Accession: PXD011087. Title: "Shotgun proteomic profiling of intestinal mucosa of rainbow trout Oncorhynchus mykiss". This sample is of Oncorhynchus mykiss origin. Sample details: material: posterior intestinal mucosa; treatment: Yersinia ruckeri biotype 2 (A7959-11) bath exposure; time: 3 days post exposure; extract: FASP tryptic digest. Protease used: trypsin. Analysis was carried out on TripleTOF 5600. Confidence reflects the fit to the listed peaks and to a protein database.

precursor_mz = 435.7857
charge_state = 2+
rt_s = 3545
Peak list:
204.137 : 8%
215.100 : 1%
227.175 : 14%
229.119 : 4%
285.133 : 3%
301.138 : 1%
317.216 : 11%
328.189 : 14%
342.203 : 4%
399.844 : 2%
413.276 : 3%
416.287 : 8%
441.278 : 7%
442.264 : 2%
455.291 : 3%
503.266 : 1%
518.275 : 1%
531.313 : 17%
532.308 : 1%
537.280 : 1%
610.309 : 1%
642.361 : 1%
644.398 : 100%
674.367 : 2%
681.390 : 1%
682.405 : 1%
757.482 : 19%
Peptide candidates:
- LLIDVIGK (99%)
Modified residues: none
Molecular formula: C41H75N9O11
Calculated mass: 869.5586 Da
Error: -2.0 ppm
Intensity explained: 87%
Backbone bonds with an ion: 6 of 7
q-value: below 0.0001
Measured neutral mass: 869.557 Da
Fragment matches: 204.137 [y2]; 227.175 [b2]; 229.119 [internal ID]; 317.216 [y3]; 328.189 [internal IDV]; 342.203 [internal LID]; 416.287 [y4]; 455.291 [b4]; 531.313 [y5]; 644.398 [y6]; 757.482 [y7]